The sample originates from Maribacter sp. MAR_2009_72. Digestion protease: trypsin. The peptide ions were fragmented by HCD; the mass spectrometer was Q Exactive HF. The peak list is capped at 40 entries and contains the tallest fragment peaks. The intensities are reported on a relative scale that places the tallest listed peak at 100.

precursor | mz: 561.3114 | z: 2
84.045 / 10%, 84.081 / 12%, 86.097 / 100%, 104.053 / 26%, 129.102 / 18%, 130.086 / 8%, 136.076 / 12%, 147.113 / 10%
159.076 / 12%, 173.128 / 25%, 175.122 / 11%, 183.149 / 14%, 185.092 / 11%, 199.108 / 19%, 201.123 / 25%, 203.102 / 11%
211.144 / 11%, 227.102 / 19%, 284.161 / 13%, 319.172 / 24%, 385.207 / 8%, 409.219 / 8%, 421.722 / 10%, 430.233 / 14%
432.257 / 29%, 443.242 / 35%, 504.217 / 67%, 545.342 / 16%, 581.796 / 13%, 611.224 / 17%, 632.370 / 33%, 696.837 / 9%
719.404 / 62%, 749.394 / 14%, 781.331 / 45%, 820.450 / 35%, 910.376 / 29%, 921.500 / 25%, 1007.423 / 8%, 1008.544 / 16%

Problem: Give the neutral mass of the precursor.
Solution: 1120.608 Da, i.e. (m/z − 1.00728) × 2.

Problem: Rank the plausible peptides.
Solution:
- LSTTSSLLSGR (confidence 99%)

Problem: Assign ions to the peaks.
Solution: 86.10: imm(L/I), 719.40: y7, 820.45: y8, 632.37: y6, 432.26: y4, 921.50: y9, 173.13: a2, 201.12: b2, 319.17: y3, 545.34: y5, 1008.54: y10, 284.16: b3-H2O, 185.09: TT-H2O internal, 175.12: y1, 203.10: TT internal, 385.21: b4-H2O

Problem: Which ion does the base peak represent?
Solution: m/z 86.097 is imm(L/I): the immonium ion of leucine or isoleucine.